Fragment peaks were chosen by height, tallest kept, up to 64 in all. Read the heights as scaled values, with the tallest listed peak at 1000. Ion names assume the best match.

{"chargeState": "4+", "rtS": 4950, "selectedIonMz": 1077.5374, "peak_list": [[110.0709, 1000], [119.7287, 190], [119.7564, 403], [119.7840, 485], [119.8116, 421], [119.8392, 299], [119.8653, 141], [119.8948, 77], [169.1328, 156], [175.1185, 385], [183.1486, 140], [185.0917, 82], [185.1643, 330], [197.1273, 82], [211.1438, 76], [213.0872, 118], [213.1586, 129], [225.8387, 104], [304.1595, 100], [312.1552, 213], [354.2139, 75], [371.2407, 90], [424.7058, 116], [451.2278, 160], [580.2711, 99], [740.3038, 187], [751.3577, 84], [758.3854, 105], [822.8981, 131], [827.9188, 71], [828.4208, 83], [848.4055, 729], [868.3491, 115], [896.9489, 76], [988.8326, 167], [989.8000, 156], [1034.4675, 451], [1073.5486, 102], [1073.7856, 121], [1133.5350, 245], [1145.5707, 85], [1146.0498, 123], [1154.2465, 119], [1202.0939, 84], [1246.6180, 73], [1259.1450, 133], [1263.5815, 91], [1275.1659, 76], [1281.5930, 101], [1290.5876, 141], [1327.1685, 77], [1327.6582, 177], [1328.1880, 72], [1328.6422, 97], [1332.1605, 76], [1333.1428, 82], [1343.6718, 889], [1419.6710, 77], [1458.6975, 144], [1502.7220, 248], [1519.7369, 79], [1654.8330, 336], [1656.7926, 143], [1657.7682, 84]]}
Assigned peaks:
175.1185,y1
371.2407,y3
751.3577,y6
848.4055,y7
424.7058,y7++
1034.4675,y9
1133.5350,y10
1246.6180,y11
1343.6718,y12
1458.6975,y13
1654.8330,y15
827.9188,y15++
1332.1605,y25++
1327.6582,y35+++
213.1586,b2
1263.5815,b10
1419.6710,b11
1145.5707,b20++
1202.0939,b21++
1327.1685,b23++
988.8326,b26+++
354.2139,y3-NH3
185.1643,a2
169.1328,internal-PV-CO
183.1486,internal-PI-CO
185.0917,internal-PD-CO
197.1273,internal-PV
211.1438,internal-PI
213.0872,internal-PD
312.1552,internal-PVD
110.0709,imm. H
828.4208,y15++ isotope
Peptide call: LVNSQC(cam)EFERRKPDGTTTLGLLHPVDPIVGEPGYC(cam)PVR
Assignment confidence: 0.90
Modified residues: carbamidomethylation on C6 and carbamidomethylation on C35 | Chemical formula: C188H300N54O58S2 | Precursor mass error: -9.8 ppm | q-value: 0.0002 | Protein match: Bromodomain-containing protein 7 (BRD7, Q9NPI1) | Species: Homo sapiens

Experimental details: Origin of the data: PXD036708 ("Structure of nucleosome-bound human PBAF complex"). Organism of origin: Homo sapiens. Sample conditions: strain: Expi293F; material: purified recombinant PBAF complex bound to acetylated nucleosome; treatment: DSS cross-linking with ADP-BeF3. The digesting enzyme was trypsin. Tandem mass spectra were obtained on Q Exactive by means of HCD fragmentation.